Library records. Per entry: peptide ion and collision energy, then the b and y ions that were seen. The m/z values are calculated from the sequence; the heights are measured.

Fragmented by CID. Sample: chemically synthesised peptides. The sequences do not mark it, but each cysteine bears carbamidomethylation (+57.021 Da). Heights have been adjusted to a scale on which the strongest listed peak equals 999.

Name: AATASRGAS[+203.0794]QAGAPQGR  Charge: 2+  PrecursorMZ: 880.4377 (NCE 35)
315.166, 30 (b4); 343.683, 20 (b8++); 360.199, 30 (y3); 402.198, 10 (b5); 457.252, 869 (y4); 488.738, 50 (b9++); 528.289, 200 (y5); 537.762, 10 (y9++); 558.299, 380 (b6); 585.310, 559 (y6)
615.321, 50 (b7); 616.797, 20 (b12++); 652.315, 20 (b13++); 656.347, 350 (y7); 679.842, 220 (y12++); 686.358, 140 (b8); 700.842, 20 (b14++); 723.358, 140 (y13++); 758.877, 280 (y14++); 764.871, 50 (b15++)
784.406, 290 (y8); 793.382, 40 (b16++); 809.401, 120 (y15++); 844.919, 70 (y16++); 976.469, 90 (b9); 1074.517, 160 (y9); 1104.528, 110 (b10); 1145.555, 110 (y10); 1175.565, 190 (b11); 1202.576, 999 (y11)
1232.587, 130 (b12); 1303.624, 569 (b13); 1358.677, 20 (y12); 1400.676, 120 (b14); 1528.735, 90 (b15); 1585.756, 270 (b16)

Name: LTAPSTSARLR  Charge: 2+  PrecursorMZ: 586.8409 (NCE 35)
175.119, 120 (y1); 215.139, 40 (b2); 286.176, 20 (b3); 288.203, 40 (y2); 352.214, 20 (y6++); 383.229, 10 (b4); 395.730, 20 (y7++); 443.243, 60 (b9++); 444.304, 999 (y3); 470.261, 20 (b5)
479.775, 619 (y9++); 499.785, 40 (b10++); 515.341, 100 (y4); 530.299, 220 (y10++); 571.309, 150 (b6); 602.373, 60 (y5); 703.421, 70 (y6); 790.453, 50 (y7); 885.479, 80 (b9); 887.506, 220 (y8)
958.543, 60 (y9); 998.563, 200 (b10)

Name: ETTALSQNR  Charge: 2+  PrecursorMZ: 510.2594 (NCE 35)
175.119, 10 (y1); 231.098, 30 (b2); 289.162, 110 (y2); 332.145, 10 (b3); 344.690, 10 (y6++); 395.214, 90 (y7++); 403.182, 40 (b4); 417.220, 180 (y3); 445.738, 10 (y8++); 504.252, 999 (y4)
516.266, 20 (b5); 603.298, 20 (b6); 617.337, 420 (y5); 688.374, 110 (y6); 731.357, 20 (b7); 789.421, 130 (y7)

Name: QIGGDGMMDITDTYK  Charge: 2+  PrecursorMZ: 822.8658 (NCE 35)
310.176, 74 (y2); 411.224, 185 (y3); 471.220, 37 (b5); 526.251, 259 (y4); 627.298, 703 (y5); 659.282, 74 (b7); 673.784, 74 (y12++); 702.294, 296 (y13++); 740.383, 370 (y6); 758.837, 111 (y14++)
790.322, 74 (b8); 855.409, 740 (y7); 905.349, 37 (b9); 986.450, 999 (y8); 1018.433, 74 (b10); 1117.490, 148 (y9); 1119.481, 37 (b11); 1174.512, 592 (y10); 1234.508, 37 (b12); 1289.539, 74 (y11)
1346.560, 74 (y12); 1403.582, 518 (y13)

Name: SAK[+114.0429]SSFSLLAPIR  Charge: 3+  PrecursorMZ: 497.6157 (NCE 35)
159.076, 10 (b2); 175.119, 10 (y1); 193.132, 40 (y3++); 201.111, 30 (b3++); 228.650, 30 (y4++); 285.192, 110 (y5++); 288.203, 20 (y2); 341.734, 70 (y6++); 361.677, 10 (b6++); 385.256, 809 (y3)
401.214, 80 (b3); 405.193, 30 (b7++); 456.293, 999 (y4); 458.784, 40 (y8++); 461.735, 450 (b8++); 488.246, 60 (b4); 518.277, 539 (b9++); 545.816, 100 (y10++); 553.796, 470 (b10++); 569.377, 579 (y5)
575.278, 40 (b5); 602.322, 20 (b11++); 658.864, 10 (b12++); 666.885, 70 (y11++); 682.461, 40 (y6); 722.347, 90 (b6); 769.493, 20 (y7); 809.379, 60 (b7); 922.463, 130 (b8); 1035.547, 10 (b9)

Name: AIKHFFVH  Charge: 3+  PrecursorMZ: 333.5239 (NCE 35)
156.077, 240 (y1); 157.115, 450 (b3++); 185.128, 130 (b2); 201.610, 60 (y3++); 225.645, 150 (b4++); 255.145, 569 (y2); 275.145, 999 (y4++); 299.179, 70 (b5++); 313.223, 80 (b3); 343.674, 360 (y5++)
372.713, 30 (b6++); 402.214, 280 (y3); 407.722, 689 (y6++); 422.247, 60 (b7++); 450.282, 130 (b4); 464.264, 360 (y7++); 549.282, 190 (y4); 686.341, 180 (y5)

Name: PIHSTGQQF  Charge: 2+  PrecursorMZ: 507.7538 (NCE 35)
166.086, 70 (y1); 211.144, 20 (b2); 294.145, 140 (y2); 348.203, 80 (b3); 361.185, 120 (b7++); 402.685, 40 (y7++); 422.203, 20 (y3); 425.214, 999 (b8++); 435.235, 60 (b4); 479.225, 40 (y4)
536.283, 50 (b5); 580.273, 60 (y5); 593.304, 50 (b6); 667.305, 60 (y6); 721.363, 340 (b7); 804.363, 20 (y7); 849.421, 150 (b8)

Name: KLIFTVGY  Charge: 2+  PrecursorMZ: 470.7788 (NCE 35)
182.081, 380 (y1); 239.103, 649 (y2); 242.186, 70 (b2); 338.171, 260 (y3); 355.270, 859 (b3); 380.242, 90 (b7++); 439.219, 380 (y4); 502.339, 420 (b4); 586.287, 979 (y5); 603.386, 250 (b5)
699.371, 150 (y6); 702.455, 999 (b6); 759.476, 629 (b7)

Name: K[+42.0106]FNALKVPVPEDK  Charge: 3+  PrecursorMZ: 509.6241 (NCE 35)
244.621, 30 (y4++); 262.140, 110 (y2); 318.181, 60 (b2); 342.682, 330 (y6++); 372.724, 60 (b6++); 392.216, 150 (y7++); 422.258, 549 (b7++); 432.224, 30 (b3); 456.263, 60 (y8++); 470.784, 100 (b8++)
488.235, 420 (y4); 503.261, 130 (b4); 520.319, 50 (b9++); 548.324, 30 (y10++); 568.845, 20 (b10++); 587.304, 50 (y5); 605.346, 220 (y11++); 616.345, 260 (b5); 633.366, 110 (b11++); 678.880, 50 (y12++)
684.356, 999 (y6); 690.880, 50 (b12++); 744.440, 230 (b6); 783.425, 70 (y7); 843.509, 230 (b7); 911.520, 10 (y8); 1039.630, 50 (b9)